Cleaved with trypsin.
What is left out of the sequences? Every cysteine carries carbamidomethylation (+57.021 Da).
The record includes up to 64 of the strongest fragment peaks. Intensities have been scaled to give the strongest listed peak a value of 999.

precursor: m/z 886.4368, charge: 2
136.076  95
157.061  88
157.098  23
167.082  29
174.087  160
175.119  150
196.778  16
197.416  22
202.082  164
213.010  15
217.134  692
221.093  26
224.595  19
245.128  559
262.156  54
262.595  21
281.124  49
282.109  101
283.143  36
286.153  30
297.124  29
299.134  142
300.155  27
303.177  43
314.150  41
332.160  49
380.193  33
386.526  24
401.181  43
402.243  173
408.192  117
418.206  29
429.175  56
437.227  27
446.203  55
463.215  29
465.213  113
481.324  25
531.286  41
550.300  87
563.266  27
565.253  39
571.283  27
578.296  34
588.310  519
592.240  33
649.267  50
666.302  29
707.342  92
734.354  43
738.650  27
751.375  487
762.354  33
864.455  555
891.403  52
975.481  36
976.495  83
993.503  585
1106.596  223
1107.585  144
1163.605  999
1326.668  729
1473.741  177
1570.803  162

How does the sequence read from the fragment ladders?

For precursor m/z 886.4368 and charge 2+: neutral mass 1770.859 Da.

The y series is read from the C-terminus and starts from water plus a proton (19.018):
y1 175.119: +156.101 = R
y2 303.177: +128.058 = Q
y3 402.243: +99.066 = V
y4 531.286: +129.043 = E
y5 588.310: +57.024 = G
y6 751.375: +163.065 = Y
y7 864.455: +113.080 = L/I
y8 993.503: +129.048 = E
y9 1106.596: +113.093 = L/I
y10 1163.605: +57.009 = G
y11 1326.668: +163.063 = Y
y12 1473.741: +147.073 = F
y13 1570.803: +97.062 = P
Interval from the last y ion to the full peptide (MH+): 201.06 = a mass that would fit N + S

b ions in order from the N-terminus, measured from a proton (1.007):
b2 202.082: +201.075 = a mass that would fit N + S
b3 299.134: +97.052 = P
b4 446.203: +147.069 = F

Partial sequence: [gap 201.075]PFYGLELYGEVQR. L stands for leucine or isoleucine, which have the same mass.

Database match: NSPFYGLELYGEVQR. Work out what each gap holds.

201.075 = NS (calculated 201.075)
The whole peptide comes to 1770.858 Da, against 1770.859 measured.

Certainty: secure
Annotation:
* 136.076 = Imm-Y
* 174.087 = a2
* 175.119 = y1
* 202.082 = b2
* 217.134 = internal PF-CO
* 221.093 = internal YG
* 245.128 = internal PF
* 281.124 = b3-H2O
* 282.109 = b3-NH3
* 286.153 = y2-NH3
* 299.134 = b3
* 300.155 = internal GLE
* 303.177 = y2
* 314.150 = internal SPF-H2O
* 332.160 = internal SPF
* 402.243 = y3
* 408.192 = internal PFY
* 418.206 = a4
* 429.175 = b4-NH3
* 446.203 = b4
* 463.215 = internal YGLE
* 465.213 = internal PFYG
* 531.286 = y4
* 571.283 = y5-NH3
* 578.296 = internal PFYGL
* 588.310 = y5
* 592.240 = b5-NH3
* 649.267 = b6-NH3
* 707.342 = internal PFYGLE
* 734.354 = y6-NH3
* 751.375 = y6
* 762.354 = b7-NH3
* 864.455 = y7
* 975.481 = y8-H2O
* 993.503 = y8
* 1106.596 = y9
* 1107.585 = y9+i
* 1163.605 = y10
* 1326.668 = y11
* 1473.741 = y12
* 1570.803 = y13